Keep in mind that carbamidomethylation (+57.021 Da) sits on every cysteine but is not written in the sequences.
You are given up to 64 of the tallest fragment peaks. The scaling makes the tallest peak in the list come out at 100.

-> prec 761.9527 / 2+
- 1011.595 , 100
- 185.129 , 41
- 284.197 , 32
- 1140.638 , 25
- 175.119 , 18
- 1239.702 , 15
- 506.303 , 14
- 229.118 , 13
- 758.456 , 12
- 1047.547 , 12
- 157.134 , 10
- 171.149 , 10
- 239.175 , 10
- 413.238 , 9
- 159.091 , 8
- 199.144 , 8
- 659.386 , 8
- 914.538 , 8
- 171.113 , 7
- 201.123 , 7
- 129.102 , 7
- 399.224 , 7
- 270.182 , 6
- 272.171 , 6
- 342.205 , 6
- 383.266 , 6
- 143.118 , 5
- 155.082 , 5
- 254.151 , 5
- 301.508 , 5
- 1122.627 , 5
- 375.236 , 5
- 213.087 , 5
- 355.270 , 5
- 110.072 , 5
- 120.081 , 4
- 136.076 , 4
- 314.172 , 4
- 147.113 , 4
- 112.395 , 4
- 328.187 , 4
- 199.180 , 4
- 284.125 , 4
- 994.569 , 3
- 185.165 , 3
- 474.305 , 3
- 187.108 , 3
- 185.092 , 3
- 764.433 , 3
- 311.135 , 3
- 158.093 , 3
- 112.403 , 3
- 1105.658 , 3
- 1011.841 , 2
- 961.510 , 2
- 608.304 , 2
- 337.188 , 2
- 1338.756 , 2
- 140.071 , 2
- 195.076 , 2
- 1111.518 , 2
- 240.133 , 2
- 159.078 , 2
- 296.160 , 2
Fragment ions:
int(AV-CO) 143.118
int(PG) 155.082
a2 157.134
y1-NH3 158.093
int(AV) 171.113
int(VV-CO) 171.149
y1 175.119
b2 185.129
int(VV) 199.144
int(LS) 201.123
int(VE) 229.118
int(PGV) 254.151
int(AVV) 270.182
int(EPG) 284.125
b3 284.197
int(VVE) 328.187
a4 355.270
y3 375.236
b4 383.266
int(AVVE) 399.224
y4 474.305
y10++ 506.303
y6 659.386
y7 758.456
y9 914.538
y10-NH3 994.569
y10 1011.595
y11-H2O 1122.627
y11 1140.638
y12 1239.702
Leading candidate: IAVVEPGVVNAVLSR - 0.99
Modified residues: none; Calculated mass: 1521.8879 Da; Precursor mass error: +1.9 ppm; Bonds covered: 10 of 14; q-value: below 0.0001; Source protein: FAD-binding protein (OGH68_13270, A0ABY6I5T8); Taxon: Streptomyces peucetius; Observed mass: 1521.891 Da; Stretches of unproven order: I1-A2, G7-V8, N10-A11, L13-S14

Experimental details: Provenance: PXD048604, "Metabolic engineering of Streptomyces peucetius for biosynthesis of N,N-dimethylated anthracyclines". Biological source: Streptomyces peucetius subsp. caesius. Protease: trypsin. Spectra from Q Exactive HF, fragmentation method HCD.